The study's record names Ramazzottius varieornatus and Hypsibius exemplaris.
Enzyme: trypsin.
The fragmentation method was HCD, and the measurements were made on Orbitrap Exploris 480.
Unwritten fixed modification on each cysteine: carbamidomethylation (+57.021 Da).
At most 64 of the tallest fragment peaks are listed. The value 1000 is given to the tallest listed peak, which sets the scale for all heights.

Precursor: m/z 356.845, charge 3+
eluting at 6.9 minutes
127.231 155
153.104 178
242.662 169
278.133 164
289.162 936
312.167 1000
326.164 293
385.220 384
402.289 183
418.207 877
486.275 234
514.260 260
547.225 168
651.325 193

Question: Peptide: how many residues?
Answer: Residue count: 9.

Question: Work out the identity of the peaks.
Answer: 289.162 y3 +GGR, 418.207 y4 +E, 278.133 y5++ +H, 385.220 b3 +IRD, 514.260 b4 +E, 651.325 b5 +H, 326.164 b5++

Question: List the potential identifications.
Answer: IRDEHEGGR
Confidence: 0.99

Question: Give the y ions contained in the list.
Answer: y3, y4 and y5.

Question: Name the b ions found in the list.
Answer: b3, b4 and b5.

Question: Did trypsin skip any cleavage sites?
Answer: Count: 1. Location: after R2.